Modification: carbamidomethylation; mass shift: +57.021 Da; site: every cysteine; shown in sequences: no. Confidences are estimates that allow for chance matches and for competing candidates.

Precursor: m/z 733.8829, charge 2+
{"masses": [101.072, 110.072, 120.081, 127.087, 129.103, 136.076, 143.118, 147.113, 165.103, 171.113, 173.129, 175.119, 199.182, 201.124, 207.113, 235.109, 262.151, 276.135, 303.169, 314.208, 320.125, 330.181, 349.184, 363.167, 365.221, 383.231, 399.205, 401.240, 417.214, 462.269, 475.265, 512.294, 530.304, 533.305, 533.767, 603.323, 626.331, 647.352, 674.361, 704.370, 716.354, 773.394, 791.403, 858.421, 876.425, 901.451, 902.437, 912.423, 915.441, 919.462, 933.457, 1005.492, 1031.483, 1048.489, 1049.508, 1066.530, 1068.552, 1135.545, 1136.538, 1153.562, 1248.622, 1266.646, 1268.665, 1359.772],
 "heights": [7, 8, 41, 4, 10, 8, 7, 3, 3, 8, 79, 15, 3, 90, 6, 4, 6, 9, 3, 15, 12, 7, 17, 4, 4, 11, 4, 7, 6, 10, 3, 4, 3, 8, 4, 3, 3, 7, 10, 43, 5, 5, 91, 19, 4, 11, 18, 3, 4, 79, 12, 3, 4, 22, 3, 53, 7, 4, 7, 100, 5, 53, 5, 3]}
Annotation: y1 (175.119), y2 (262.151), y3 (349.184), y4 (462.269), y5 (533.305), y6 (647.352), y7 (704.370), y8 (791.403), y9 (919.462), y10 (1066.530), y10++ (533.767), y11 (1153.562), y12 (1266.646), b2 (201.124), b3 (314.208), b4 (401.240), y8-H2O (773.394), y9-H2O (901.451), y9-NH3 (902.437), y10-NH3 (1049.508), y11-H2O (1135.545), y11-NH3 (1136.538), y13-H2O++ (674.361), b4-H2O (383.231), b5-H2O (530.304), a2 (173.129), internal SF-CO (207.113), internal SF (235.109), internal FQ (276.135), internal SFQ (363.167), imm. Q (101.072), imm. F (120.081)
Peptide matches:
#1 TVLSFQSGNALSSR, probability 99%
Formula: C62H103N19O22; Calculated monoisotopic mass: 1465.7525 Da; Share of listed intensity explained: 81%; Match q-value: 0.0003; From protein: FkbM family methyltransferase (HWQ14_13505, A0A7H8UFA6); Residues: 255-268; Taxon: Enterobacter cloacae; Neutral mass: 1465.751 Da; Order not shown by the fragments: T1-V2

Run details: The sample comes from Enterobacter cloacae. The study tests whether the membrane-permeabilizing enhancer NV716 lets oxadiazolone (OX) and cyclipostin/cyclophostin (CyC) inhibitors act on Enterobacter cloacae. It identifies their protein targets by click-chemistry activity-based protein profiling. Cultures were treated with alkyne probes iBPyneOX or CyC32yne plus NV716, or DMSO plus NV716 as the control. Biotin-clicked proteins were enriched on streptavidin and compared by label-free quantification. The sample: strain: ATCC 23355; material: cell lysate; extract: streptavidin enrichment of click-labelled proteins. Digestion of the proteins employed trypsin. MS instrument: Q Exactive Plus. These are deconvoluted peaks, so an ion of higher charge, the precursor included, can appear at its 1+ m/z.